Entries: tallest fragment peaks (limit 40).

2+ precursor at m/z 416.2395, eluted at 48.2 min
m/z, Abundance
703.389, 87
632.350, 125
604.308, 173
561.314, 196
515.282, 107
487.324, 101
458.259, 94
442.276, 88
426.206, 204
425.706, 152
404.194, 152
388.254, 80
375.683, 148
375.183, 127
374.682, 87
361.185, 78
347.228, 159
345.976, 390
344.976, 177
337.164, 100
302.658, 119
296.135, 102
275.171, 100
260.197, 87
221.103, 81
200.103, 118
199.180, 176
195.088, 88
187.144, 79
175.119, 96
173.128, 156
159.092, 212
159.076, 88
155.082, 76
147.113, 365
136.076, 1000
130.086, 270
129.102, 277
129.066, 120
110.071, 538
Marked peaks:
147.113: y1
275.171: y3
388.254: y4
487.324: y5
159.076: b2
129.102: y1-H2O
130.086: y1-NH3
159.092: immonium W
Best match: TGWVIAGK [high]
Calculated monoisotopic mass: 830.4650 Da
Precursor mass error: -0.7 ppm
Bond coverage: 5 of 7
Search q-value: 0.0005
Protein: Uncharacterized protein (A0A0F7SPY9)
Protein positions: 235-242
Species: Phaffia rhodozyma
Neutral mass: 830.464 Da

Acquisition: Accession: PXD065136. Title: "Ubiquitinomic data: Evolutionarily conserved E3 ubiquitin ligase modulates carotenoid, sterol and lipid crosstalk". The specimen is from Phaffia rhodozyma. Sample details: strain: CBS 6938; material: cells; time: 12 h culture; extract: K-ε-GG ubiquitin remnant peptide enrichment. Digested with trypsin. Mass spectrometer: Q Exactive HF-X. Fragmentation method: HCD.